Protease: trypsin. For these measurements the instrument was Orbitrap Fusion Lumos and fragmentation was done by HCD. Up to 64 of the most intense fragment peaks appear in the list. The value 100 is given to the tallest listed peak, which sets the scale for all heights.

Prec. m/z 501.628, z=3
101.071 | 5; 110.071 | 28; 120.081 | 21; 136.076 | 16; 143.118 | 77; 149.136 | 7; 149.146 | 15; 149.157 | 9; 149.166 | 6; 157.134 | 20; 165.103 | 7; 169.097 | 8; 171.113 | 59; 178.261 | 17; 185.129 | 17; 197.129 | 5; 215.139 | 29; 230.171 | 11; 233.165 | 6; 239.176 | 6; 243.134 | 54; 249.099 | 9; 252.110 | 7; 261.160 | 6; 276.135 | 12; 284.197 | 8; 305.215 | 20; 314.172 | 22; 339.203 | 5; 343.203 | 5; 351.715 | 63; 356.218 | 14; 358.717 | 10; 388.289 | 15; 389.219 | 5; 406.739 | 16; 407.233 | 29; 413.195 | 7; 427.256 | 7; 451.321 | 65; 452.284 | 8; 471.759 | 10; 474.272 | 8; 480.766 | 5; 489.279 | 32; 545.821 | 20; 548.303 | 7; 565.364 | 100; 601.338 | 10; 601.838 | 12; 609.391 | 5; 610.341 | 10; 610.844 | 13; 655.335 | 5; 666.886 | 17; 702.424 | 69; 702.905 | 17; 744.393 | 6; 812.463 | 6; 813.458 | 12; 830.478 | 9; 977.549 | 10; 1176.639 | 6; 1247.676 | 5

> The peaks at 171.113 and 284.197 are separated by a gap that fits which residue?
The observed gap, 113.084, agrees with the residue mass of leucine or isoleucine (L/I), 113.084.

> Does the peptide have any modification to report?
Yes - a TMTpro tag on K10.

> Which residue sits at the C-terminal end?
That is lysine (K).

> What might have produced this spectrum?
VALEIFQHNK(tmtpro), probability 99%

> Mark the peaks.
101.071 (imm(Q)), 110.071 (imm(H)), 120.081 (imm(F)), 143.118 (a2), 157.134 (int. AL-CO), 171.113 (b2), 185.129 (int. AL), 215.139 (int. LE-CO), 233.165 (int. IF-CO), 243.134 (int. LE), 252.110 (int. HN), 261.160 (int. IF), 276.135 (int. FQ), 284.197 (b3), 305.215 (cleaved tag), 314.172 (int. ALE), 343.203 (y3-NH3(2+)), 351.715 (y3(2+)), 356.218 (int. LEI), 389.219 (int. IFQ), 407.233 (y4-NH3(2+)), 413.195 (int. FQH), 427.256 (int. ALEI), 451.321 (y1), 480.766 (y5-NH3(2+)), 489.279 (y5(2+)), 545.821 (y6(2+)), 565.364 (y2), 601.338 (y7-H2O(2+)), 601.838 (y7-H2O(2+) M+1), 610.341 (y7(2+)), 610.844 (y7(2+) M+1), 666.886 (y8(2+)), 702.424 (y3), 813.458 (y4-NH3), 830.478 (y4), 977.549 (y5)